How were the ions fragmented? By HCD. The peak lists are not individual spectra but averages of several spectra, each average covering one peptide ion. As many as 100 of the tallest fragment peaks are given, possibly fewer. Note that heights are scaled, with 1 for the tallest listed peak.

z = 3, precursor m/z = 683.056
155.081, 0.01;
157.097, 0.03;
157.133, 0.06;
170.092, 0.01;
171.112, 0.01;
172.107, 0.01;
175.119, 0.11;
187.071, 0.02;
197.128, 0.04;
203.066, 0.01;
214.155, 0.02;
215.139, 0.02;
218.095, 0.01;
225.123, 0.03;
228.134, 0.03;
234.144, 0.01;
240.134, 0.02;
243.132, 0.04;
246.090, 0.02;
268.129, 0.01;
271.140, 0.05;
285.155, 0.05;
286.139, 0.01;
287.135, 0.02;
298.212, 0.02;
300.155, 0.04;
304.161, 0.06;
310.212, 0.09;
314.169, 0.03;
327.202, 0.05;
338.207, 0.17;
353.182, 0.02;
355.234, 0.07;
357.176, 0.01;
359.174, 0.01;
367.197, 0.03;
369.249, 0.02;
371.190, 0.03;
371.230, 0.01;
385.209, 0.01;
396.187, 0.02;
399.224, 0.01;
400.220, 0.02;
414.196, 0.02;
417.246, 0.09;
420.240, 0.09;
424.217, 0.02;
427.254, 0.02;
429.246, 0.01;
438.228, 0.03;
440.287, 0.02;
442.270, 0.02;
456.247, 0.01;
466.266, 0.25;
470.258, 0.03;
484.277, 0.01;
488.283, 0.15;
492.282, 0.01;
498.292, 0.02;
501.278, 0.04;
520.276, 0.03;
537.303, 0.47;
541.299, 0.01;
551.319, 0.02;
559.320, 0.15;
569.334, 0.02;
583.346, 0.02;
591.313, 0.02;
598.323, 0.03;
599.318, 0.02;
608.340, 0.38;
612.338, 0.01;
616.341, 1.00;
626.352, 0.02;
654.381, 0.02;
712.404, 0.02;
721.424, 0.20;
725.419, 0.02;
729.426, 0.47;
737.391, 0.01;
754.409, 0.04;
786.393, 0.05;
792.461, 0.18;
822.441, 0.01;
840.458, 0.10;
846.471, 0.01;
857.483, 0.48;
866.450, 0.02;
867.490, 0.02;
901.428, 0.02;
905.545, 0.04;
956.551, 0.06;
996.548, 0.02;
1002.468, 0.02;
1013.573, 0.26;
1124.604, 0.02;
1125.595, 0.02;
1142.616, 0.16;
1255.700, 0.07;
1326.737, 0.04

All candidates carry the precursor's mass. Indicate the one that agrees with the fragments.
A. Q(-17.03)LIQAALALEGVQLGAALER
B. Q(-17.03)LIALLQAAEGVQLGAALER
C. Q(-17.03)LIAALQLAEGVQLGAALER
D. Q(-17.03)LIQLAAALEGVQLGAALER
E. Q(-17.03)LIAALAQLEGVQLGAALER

Answer: A, Q(-17.03)LIQAALALEGVQLGAALER. b and y ions matched in the spectrum: 22 for A, 15 for B, 17 for C, 20 for D and 17 for E.

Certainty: 0.99
Peak identities: 157.097 = internal GV; 171.112 = internal LG; 175.119 = y1; 187.071 = internal EG; 197.128 = a2; 215.139 = internal LE-CO; 225.123 = b2; 228.134 = internal VQ; 243.132 = internal LE; 268.129 = internal EGV-H2O; 271.140 = internal QAA; 285.155 = internal GVQ; 286.139 = internal EGV; 287.135 = y2-NH3; 298.212 = internal LAL; 300.155 = internal LEG; 304.161 = y2; 310.212 = a3; 314.169 = internal ALE; 327.202 = internal AALA; 338.207 = b3; 355.234 = internal LIQ; 369.249 = internal ALAL; 371.190 = internal ALEG; 385.209 = internal AALE; 399.224 = internal LEGV; 400.220 = y3-NH3; 414.196 = internal EGVQ; 417.246 = y3; 420.240 = y8-H2O++; 427.254 = internal LALE; 429.246 = y8++; 466.266 = b4; 488.283 = y4; 520.276 = b5-NH3; 537.303 = b5; 559.320 = y5; 591.313 = b6-NH3; 599.318 = y6-NH3; 608.340 = b6; 616.341 = y6; 712.404 = y7-NH3; 721.424 = b7; 729.426 = y7; 792.461 = b8; 840.458 = y8-NH3; 846.471 = y17-H2O++; 857.483 = y8; 905.545 = b9; 956.551 = y9; 996.548 = y10-NH3; 1013.573 = y10; 1124.604 = y11-H2O; 1125.595 = y11-NH3; 1142.616 = y11; 1255.700 = y12; 1326.737 = y13